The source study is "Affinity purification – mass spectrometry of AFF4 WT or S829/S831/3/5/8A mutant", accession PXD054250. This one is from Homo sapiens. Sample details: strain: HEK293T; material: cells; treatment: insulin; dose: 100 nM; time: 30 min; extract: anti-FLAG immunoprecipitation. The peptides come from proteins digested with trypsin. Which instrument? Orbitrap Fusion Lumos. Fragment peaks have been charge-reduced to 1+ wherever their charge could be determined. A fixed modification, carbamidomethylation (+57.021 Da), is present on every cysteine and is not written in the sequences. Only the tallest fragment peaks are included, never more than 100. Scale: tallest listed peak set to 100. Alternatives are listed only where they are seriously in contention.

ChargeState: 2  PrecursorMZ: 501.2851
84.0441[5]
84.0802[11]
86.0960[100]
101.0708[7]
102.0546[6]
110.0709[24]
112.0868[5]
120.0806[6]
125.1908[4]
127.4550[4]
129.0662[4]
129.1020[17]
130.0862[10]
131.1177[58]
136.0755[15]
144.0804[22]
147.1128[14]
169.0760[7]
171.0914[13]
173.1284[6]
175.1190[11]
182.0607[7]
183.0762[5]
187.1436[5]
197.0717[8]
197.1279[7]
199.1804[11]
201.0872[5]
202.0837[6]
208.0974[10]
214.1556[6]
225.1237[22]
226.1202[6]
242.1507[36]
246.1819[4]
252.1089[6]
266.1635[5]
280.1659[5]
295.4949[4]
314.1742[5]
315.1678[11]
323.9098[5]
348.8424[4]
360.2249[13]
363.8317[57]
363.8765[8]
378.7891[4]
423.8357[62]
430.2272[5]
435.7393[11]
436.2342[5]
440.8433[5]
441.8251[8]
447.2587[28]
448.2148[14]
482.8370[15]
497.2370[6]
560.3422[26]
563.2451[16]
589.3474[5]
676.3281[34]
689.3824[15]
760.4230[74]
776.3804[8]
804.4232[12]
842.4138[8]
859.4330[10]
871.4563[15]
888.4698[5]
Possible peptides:
* LQAEISNVK - firm
Elemental formula: C43H76N12O15
Calculated monoisotopic mass: 1000.5553 Da
Cleavages seen: 7 of 8
Taxon: Homo sapiens
Residues whose order the peaks leave open: L1-Q2
Peak identities: 147.1128 is y1 | 246.1819 is y2 | 360.2249 is y3 | 447.2587 is y4 | 560.3422 is y5 | 689.3824 is y6 | 760.4230 is y7 | 242.1507 is b2 | 129.1020 is y1-H2O | 130.0862 is y1-NH3 | 430.2272 is y4-NH3 | 871.4563 is y8-NH3 | 435.7393 is y8-H2O++ | 436.2342 is y8-NH3++ | 225.1237 is b2-NH3 | 214.1556 is a2 | 314.1742 is int(AEI) | 315.1678 is int(ISN) | 84.0441 is imm E-H2O | 84.0802 is imm K-NH3 | 86.0960 is imm L/I | 101.0708 is imm Q | 102.0546 is imm E